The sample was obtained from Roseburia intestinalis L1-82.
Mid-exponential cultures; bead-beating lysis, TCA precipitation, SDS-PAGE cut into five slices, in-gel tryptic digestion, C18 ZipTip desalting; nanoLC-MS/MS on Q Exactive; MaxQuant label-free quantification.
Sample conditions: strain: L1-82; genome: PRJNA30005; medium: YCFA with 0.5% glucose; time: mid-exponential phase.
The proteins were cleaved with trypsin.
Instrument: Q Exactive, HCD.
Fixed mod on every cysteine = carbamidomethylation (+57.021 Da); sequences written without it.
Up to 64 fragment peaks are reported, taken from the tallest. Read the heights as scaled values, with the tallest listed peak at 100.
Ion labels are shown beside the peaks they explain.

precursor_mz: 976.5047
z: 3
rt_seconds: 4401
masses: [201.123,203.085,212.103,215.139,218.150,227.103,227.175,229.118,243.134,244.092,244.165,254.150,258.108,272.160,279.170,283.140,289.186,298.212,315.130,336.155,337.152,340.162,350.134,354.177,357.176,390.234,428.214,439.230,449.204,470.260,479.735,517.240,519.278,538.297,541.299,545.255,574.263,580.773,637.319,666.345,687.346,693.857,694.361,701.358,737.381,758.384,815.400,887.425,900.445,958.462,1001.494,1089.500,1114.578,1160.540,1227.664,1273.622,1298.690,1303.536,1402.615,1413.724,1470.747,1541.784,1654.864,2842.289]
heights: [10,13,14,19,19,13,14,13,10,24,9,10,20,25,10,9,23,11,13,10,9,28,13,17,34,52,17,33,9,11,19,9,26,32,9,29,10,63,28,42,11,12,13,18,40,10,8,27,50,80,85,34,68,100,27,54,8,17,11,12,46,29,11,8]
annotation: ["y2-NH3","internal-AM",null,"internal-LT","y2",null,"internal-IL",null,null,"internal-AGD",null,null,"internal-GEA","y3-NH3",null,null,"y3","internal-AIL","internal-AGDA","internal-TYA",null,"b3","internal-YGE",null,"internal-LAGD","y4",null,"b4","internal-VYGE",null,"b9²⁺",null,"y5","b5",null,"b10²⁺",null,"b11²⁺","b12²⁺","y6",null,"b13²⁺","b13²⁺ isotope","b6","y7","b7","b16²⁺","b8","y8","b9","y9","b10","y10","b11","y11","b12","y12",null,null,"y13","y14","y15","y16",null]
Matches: {"TTHVVYGEAMAILAGDALLTYAFETAAK": 0.99}
Modified residues: none; Elemental formula: C133H207N31O41S; Calculated mass: 2926.4786 Da; Share of listed intensity explained: 86%; Bond coverage: 24 of 27; From protein: Farnesyl diphosphate synthase (RIL182_01733, C7GCD1); Protein's organism: Roseburia intestinalis; Neutral mass: 2926.492 Da